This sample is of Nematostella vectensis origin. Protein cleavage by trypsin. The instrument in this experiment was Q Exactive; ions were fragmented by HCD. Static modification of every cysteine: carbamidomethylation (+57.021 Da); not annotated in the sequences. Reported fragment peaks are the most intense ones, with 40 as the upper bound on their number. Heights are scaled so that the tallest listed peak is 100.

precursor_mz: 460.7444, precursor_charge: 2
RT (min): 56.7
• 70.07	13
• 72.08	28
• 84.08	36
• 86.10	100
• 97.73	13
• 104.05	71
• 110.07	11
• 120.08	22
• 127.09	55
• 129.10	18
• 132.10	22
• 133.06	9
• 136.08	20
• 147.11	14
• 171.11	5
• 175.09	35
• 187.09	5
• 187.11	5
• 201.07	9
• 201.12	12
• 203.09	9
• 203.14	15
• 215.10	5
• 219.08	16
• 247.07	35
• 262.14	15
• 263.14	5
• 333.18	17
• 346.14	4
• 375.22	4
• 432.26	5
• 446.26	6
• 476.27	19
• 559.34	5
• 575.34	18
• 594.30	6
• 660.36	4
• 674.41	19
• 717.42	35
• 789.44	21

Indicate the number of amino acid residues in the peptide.
Number of residues: 8.

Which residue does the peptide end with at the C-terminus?
K = lysine.

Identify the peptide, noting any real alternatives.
{"MDVVTIDK": 0.99}

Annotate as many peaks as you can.
| m/z | ion |
|---|---|
| 147.11 | y1 |
| 262.14 | y2 |
| 375.22 | y3 |
| 476.27 | y4 |
| 575.34 | y5 |
| 674.41 | y6 |
| 789.44 | y7 |
| 247.07 | b2 |
| 346.14 | b3 |
| 129.10 | y1-H2O |
| 219.08 | a2 |
| 187.11 | int(DV-CO) |
| 201.12 | int(VT) |
| 215.10 | int(DV) |
| 72.08 | imm V |
| 84.08 | imm K-NH3 |
| 86.10 | imm L/I |
| 104.05 | imm M |

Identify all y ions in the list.
y1, y2, y3, y4, y5, y6 and y7.

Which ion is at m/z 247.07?
Identity of m/z 247.07: b2 - the first 2 residues (MD), charge 1+.